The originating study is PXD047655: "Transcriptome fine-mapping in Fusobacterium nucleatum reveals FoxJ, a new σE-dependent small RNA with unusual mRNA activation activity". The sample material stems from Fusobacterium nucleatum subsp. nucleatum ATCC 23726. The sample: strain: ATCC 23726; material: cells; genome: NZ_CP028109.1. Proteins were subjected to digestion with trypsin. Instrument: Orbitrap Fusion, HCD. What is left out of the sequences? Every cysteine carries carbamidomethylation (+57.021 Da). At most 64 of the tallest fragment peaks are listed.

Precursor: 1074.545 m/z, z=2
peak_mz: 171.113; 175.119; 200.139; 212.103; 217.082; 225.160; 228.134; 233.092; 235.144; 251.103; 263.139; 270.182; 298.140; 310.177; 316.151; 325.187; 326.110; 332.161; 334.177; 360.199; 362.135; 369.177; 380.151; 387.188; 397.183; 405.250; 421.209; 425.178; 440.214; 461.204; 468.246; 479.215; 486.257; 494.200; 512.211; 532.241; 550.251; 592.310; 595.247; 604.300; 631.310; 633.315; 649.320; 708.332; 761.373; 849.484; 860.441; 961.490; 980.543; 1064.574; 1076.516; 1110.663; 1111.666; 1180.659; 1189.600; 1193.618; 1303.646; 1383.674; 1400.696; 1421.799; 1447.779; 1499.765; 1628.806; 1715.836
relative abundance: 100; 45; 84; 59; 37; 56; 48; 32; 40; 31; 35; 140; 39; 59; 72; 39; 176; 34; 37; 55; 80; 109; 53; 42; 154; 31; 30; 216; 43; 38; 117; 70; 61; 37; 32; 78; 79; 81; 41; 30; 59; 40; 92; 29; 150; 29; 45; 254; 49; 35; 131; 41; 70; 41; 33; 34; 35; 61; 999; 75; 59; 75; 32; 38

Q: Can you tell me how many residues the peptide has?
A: Residues: 20.

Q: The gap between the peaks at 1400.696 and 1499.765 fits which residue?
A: The gap comes to 99.069. The residue that fits is valine (V), residue mass 99.068.

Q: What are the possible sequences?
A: VAVYSEVPNIDTVGACIGQR [0.99]

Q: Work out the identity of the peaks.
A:
ion	m/z
y1	175.119
y3	360.199
y5	633.315
y7	761.373
y8	860.441
y9	961.490
y10	1076.516
y11	1189.600
y12	1303.646
y13	1400.696
y14	1499.765
y15	1628.806
y16	1715.836
b2	171.113
b3	270.182
b6	649.320
y13-NH3	1383.674
b6-H2O	631.310
internal-NI-CO	200.139
internal-PN	212.103
internal-SE	217.082
internal-NI	228.134
internal-YS-H2O	233.092
internal-VY-CO	235.144
internal-YS	251.103
internal-VY	263.139
internal-SEV-H2O	298.140
internal-SEV	316.151
internal-PNI	325.187
internal-AVY	334.177
internal-AVYS	421.209
internal-EVPN	440.214
internal-VYSE	479.215